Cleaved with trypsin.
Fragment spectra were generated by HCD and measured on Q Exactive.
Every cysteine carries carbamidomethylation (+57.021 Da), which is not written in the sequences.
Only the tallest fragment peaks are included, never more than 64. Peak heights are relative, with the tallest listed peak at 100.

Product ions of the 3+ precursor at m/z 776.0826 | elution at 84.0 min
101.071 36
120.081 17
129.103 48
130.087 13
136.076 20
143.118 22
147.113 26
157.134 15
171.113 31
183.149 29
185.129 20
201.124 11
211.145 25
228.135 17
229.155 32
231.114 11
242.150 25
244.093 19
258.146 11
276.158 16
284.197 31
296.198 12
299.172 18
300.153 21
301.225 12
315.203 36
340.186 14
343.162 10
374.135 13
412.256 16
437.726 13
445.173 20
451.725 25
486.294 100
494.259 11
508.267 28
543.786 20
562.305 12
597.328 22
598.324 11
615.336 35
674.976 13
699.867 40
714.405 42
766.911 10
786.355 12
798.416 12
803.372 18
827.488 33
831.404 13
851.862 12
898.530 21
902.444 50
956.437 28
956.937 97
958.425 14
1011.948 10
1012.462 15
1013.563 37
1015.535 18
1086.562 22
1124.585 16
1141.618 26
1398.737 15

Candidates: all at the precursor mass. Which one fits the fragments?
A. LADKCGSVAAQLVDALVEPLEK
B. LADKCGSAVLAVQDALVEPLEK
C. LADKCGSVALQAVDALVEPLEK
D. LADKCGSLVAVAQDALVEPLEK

(B)
The b and y ion matches total 13 for A, 18 for B, 15 for C and 13 for D.

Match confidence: secure
Fragment ions: y4 at 486.29, b9 at 902.44, y1-H2O at 129.10, y6 at 714.41, y9 at 1013.56, immonium Q at 101.07, y5 at 615.34, y7 at 827.49, internal AVL at 284.20, internal AV at 171.11, internal PL-CO at 183.15, b10++ at 508.27, y1 at 147.11, y10 at 1141.62, b9++ at 451.73, internal PL at 211.15, y5-H2O at 597.33, internal AV-CO at 143.12, b11 at 1086.56, y8 at 898.53, b3 at 300.15, b2 at 185.13, b11++ at 543.79, internal QD at 244.09, b8 at 803.37, b10 at 1015.54, internal AVQ at 299.17, internal VQ at 228.14, y10-NH3 at 1124.59, internal LAVQ at 412.26, y2 at 276.16, a2 at 157.13, internal EPL at 340.19, y1-NH3 at 130.09, y10-H2O++ at 562.31, b16-NH3++ at 798.42, b8-NH3 at 786.36, y2-H2O at 258.15, internal VQD at 343.16